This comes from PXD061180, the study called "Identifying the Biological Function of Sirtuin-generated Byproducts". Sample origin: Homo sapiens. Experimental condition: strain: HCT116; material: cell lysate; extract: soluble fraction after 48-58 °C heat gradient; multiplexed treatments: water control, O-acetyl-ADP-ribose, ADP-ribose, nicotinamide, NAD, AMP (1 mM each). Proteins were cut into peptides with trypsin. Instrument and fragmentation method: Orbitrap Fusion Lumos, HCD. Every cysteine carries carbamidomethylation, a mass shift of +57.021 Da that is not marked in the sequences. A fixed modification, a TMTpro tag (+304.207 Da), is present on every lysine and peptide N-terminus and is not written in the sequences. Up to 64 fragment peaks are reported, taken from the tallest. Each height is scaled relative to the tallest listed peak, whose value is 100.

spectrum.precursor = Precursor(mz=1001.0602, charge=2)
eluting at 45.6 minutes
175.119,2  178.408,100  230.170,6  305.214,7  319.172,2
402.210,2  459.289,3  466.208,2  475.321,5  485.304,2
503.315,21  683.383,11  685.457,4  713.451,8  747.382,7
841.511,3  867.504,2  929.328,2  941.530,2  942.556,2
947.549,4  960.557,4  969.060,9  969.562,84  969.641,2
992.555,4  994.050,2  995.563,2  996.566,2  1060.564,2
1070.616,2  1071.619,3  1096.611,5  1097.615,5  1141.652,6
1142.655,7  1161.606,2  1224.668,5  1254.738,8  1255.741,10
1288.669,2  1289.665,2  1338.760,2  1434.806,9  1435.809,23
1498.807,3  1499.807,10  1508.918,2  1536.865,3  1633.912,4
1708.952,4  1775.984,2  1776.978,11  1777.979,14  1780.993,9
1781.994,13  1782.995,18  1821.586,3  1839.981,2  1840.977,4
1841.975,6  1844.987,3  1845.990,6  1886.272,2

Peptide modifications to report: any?
Yes. To be listed: oxidation on M13.

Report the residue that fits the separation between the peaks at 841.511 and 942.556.
Gap: 101.045 | Match: threonine (T) | Residue mass: 101.048

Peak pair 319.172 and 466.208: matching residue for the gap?
Measured gap 147.036 versus residue mass 147.035: a match to methionine (M) with oxidation.

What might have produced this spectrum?
PTPIQTQAIPAIM[Oxidation]SGR (prob. 0.99)

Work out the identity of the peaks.
175.119 is y1 | 319.172 is y3 | 466.208 is y4 | 747.382 is y7 | 1288.669 is y12 | 1498.807 is y14 | 503.315 is b2 | 713.451 is b4 | 841.511 is b5 | 942.556 is b6 | 1070.616 is b7 | 1141.652 is b8 | 1254.738 is b9 | 402.210 is y4-CH4SO | 683.383 is y7-CH4SO | 867.504 is y9-CH4SO | 995.563 is y10-CH4SO | 1096.611 is y11-CH4SO | 1224.668 is y12-CH4SO | 1434.806 is y14-CH4SO | 485.304 is b2-H2O | 475.321 is a2 | 685.457 is a4 | 969.060 is prec-CH4SO^2+ | 992.555 is prec-NH3^2+ | 305.214 is cleaved tag | 996.566 is y10-CH4SO isotope | 1071.619 is b7 isotope | 1097.615 is y11-CH4SO isotope | 1142.655 is b8 isotope | 1255.741 is b9 isotope | 1289.665 is y12 isotope

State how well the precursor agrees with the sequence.
Against the calculated m/z of 1001.0597, the error is +0.5 ppm.

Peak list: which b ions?
b2, b4, b5, b6, b7, b8 and b9.

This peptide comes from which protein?
Probable ATP-dependent RNA helicase DDX46 (DDX46, Q7L014), residues 395 to 410.